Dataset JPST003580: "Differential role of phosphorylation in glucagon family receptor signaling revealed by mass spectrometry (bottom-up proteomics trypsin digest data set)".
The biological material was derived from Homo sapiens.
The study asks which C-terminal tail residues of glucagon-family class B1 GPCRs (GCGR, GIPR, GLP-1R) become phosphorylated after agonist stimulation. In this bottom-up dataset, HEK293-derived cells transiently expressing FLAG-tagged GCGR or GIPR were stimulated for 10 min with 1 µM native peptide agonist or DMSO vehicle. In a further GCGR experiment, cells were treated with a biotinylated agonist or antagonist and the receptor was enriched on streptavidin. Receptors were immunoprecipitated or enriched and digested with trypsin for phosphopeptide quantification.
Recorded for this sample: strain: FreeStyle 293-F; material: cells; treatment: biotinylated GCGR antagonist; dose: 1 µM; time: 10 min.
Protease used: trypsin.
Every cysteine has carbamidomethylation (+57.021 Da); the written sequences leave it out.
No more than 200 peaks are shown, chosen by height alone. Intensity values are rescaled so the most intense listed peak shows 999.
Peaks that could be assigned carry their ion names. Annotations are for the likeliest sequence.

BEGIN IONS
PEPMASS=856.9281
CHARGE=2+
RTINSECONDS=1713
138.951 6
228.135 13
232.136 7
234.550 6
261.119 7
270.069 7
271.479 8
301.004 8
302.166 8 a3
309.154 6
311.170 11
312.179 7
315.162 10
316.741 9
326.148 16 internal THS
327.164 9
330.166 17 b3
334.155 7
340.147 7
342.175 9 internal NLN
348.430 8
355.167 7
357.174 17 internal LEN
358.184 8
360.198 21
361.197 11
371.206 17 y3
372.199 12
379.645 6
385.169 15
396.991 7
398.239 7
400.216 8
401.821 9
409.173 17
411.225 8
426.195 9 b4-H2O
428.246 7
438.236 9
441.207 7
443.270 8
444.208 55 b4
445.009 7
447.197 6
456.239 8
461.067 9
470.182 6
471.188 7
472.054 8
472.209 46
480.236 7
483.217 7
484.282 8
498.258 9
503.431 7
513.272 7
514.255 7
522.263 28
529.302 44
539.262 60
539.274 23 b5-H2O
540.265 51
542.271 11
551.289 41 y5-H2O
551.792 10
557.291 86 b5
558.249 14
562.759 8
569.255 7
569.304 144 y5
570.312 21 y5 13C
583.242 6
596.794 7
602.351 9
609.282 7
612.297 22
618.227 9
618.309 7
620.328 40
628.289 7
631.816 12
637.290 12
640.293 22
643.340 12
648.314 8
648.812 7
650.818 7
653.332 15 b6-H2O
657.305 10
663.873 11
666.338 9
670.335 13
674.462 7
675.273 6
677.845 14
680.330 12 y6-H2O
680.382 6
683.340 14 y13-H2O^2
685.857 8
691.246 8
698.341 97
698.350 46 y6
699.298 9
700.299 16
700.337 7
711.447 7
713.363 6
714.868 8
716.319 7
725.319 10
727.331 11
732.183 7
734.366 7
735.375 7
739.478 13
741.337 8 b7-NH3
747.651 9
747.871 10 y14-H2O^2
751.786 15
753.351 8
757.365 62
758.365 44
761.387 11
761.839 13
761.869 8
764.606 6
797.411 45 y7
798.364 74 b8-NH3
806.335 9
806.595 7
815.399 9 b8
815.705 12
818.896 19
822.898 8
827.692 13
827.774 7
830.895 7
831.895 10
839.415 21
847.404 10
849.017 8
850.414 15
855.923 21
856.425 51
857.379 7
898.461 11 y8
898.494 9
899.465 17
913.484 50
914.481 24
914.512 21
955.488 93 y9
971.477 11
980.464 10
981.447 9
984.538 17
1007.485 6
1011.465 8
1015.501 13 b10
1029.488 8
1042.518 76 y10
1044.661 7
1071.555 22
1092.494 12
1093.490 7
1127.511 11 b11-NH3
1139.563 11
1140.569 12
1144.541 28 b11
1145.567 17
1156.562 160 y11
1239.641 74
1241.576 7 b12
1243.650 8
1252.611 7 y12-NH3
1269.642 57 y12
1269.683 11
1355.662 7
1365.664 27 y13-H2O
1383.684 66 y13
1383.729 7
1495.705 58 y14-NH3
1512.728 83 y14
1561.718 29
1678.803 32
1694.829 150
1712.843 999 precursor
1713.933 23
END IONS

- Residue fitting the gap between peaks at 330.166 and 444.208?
  The spacing comes out at 114.042. That corresponds to asparagine (N), residue mass 114.043.

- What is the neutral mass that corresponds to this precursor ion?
  M = (m/z − 1.00728) × 2 = 1711.842 Da.

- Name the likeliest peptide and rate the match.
  SLENLNSGTVEPTHSK
Probability correct: 99%

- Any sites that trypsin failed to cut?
  Count: 0.

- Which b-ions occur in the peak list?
  b3, b4, b5, b8, b10, b11 and b12.